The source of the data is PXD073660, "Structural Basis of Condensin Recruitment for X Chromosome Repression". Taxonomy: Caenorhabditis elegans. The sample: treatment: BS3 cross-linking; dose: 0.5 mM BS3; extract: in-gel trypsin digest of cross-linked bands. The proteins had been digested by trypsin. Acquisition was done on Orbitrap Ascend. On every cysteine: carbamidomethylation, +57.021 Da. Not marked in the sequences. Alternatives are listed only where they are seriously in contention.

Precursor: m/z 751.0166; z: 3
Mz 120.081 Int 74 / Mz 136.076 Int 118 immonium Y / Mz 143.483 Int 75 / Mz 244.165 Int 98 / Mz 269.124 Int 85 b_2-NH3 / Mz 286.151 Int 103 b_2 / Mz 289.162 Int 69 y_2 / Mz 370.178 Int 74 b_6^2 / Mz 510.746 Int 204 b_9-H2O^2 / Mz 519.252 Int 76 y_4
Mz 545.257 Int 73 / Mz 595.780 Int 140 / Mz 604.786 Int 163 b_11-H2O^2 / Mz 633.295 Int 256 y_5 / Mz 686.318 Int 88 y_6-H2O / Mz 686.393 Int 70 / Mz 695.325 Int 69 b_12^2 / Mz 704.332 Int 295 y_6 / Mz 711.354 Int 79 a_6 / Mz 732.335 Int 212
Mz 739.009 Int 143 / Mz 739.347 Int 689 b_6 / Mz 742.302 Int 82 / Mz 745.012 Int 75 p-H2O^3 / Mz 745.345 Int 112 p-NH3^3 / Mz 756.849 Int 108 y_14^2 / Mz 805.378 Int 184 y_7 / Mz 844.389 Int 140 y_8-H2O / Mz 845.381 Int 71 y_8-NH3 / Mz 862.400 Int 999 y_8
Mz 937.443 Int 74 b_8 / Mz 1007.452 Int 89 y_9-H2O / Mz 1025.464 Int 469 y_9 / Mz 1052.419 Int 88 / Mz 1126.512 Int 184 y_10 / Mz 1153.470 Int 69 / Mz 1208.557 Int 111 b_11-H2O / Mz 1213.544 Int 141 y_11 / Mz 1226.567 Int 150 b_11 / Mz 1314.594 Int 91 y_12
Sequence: ERPNNQPTTSTYGTANTENR - confident, 99%
Modified residues: none; Molecular formula: C90H143N31O37; Monoisotopic mass: 2250.0261 Da; Matched intensity: 83%; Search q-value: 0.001; Neutral mass: 2250.028 Da; Cleavage: one end was not made by the enzyme